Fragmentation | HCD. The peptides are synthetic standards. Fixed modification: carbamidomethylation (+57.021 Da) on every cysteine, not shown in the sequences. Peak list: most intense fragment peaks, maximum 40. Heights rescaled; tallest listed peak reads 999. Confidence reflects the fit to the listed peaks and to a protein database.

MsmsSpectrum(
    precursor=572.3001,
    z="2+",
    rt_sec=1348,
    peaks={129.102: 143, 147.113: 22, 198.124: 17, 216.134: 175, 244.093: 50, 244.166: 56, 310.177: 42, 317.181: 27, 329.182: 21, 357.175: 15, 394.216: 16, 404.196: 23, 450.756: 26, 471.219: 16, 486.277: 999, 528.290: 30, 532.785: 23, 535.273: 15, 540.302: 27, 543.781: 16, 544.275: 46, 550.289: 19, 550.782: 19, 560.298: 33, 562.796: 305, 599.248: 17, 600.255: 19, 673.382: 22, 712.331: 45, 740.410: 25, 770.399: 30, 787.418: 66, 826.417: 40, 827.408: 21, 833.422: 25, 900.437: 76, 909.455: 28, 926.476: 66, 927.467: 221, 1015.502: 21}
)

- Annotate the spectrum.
  y1 +K: 147.11
y2 +P: 244.17
y3 +C: 404.20
y4 +R: 560.30
y5 +L: 673.38
y6 +N: 787.42
y6 2+: 394.22
y7 2+ +L: 450.76
y8 2+ +A: 486.28
y9 2+ +D: 543.78
b3 +GDA: 244.09
b4 +L: 357.18
b5 +N: 471.22
b7 +LR: 740.41
b8 +C: 900.44
y1-H2O: 129.10
y6-NH3: 770.40
y9-NH3 2+: 535.27
a4: 329.18

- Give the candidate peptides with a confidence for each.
  GDALNLRCPK (99%)

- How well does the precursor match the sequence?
  Computed m/z 572.3006, giving -0.9 ppm error.

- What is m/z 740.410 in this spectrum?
  m/z 740.410 = b7; the first 7 residues (GDALNLR), charge 1+.